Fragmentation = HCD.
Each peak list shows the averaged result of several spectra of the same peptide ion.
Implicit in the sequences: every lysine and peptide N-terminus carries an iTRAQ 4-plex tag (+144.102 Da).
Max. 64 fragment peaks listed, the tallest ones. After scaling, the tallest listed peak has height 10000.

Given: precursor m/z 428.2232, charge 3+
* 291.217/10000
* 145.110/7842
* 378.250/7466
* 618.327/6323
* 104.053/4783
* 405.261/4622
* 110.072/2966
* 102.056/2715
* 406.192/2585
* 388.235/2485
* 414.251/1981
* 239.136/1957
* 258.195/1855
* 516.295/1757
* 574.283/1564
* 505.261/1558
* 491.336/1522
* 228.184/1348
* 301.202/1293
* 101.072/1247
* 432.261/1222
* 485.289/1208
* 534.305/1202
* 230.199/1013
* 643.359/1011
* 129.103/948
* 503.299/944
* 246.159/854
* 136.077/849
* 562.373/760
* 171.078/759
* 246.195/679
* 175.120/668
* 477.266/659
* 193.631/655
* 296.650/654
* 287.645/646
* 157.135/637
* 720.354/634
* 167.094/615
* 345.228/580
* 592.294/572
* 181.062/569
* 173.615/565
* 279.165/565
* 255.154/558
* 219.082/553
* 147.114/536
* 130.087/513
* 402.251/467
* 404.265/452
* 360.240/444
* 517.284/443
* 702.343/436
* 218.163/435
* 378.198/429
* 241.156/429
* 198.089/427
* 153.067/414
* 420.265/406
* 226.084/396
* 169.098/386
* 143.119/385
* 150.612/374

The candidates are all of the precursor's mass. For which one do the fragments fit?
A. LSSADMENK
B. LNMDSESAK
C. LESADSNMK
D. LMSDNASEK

A
b and y ions that find a matching peak: 8 for A, 3 for B, 2 for C and 3 for D.

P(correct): 99%
Fragment assignments: y1 +K at 291.217 | y2 +N at 405.261 | y3 +E at 534.305 | b1 +L at 258.195 | b2 +S at 345.228 | b3 +S at 432.261 | b4 +A at 503.299 | b5 +D at 618.327 | y2-NH3 at 388.235 | y3-H2O at 516.295 | b3-H2O at 414.251 | b4-H2O at 485.289 | a1 at 230.199 | a3 at 404.265 | Imm-E at 102.056 | Imm-M at 104.053 | tag ion at 145.110